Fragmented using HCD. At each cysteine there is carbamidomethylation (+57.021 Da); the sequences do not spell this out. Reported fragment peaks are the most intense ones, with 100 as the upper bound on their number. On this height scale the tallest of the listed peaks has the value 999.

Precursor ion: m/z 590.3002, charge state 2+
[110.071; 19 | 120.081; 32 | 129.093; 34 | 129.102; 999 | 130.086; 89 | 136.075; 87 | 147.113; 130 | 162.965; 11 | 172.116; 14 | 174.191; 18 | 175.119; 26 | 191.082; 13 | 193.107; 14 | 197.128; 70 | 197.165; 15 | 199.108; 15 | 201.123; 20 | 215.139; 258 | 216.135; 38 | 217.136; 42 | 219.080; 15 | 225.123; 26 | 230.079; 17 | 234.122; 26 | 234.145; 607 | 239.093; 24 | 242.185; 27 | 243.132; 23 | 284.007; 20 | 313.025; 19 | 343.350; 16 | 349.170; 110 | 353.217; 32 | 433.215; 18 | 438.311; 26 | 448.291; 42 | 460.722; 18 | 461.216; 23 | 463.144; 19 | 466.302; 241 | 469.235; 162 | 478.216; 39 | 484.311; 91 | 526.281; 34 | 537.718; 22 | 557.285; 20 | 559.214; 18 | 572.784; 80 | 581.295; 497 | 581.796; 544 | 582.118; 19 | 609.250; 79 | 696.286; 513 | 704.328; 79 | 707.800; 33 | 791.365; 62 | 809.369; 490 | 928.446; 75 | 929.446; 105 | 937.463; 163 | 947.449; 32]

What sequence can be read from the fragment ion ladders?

The neutral mass of the precursor (m/z 590.3002, 2+) is 1178.586 Da.

y series read C-terminus first; origin at water plus a proton (19.018):
y1 147.113: +128.095 = K
y2 234.145: +87.032 = S
y3 349.170: +115.025 = D
y4 478.216: +129.046 = E
y5 609.250: +131.034 = M
y6 696.286: +87.036 = S
y7 809.369: +113.083 = L/I
y8 937.463: +128.094 = K
End of the y ladder to MH+: 242.13 = tentatively E + L/I, or K + N, order unknown

Beginning at a proton (1.007), read the b ions from the N-terminus:
b2 243.132: +242.125 = tentatively E + L/I, or K + N, order unknown
b4 484.311: +241.179 = tentatively K + L/I, order unknown

Sequence with mass gaps: {242.125}KLSMEDSK. Leu and Ile weigh the same, so both are written L.

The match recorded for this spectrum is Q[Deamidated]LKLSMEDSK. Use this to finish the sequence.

242.125 Da is Q[Deamidated]L, whose residues add up to 242.127.
Whole peptide: calculated 1178.585 Da, measured 1178.586.

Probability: 0.99
Matched peaks:
mz,ion
129.10,y1-18
234.15,y2
581.80,p-18^2 iso1
696.29,y6
581.30,p-18^2
809.37,y7
215.14,a2
466.30,b4-18
937.46,y8
469.24,y8^2
147.11,y1
349.17,y3
484.31,b4
130.09,y1-17
609.25,y5
928.45,b8-18
791.37,y7-18
478.22,y4
216.14,y2-18
353.22,b3-18
242.19,int(LK)
225.12,b2-18
243.13,b2
201.12,int(LS)
460.72,y8-17^2
219.08,int(SM)
191.08,int(SM-28)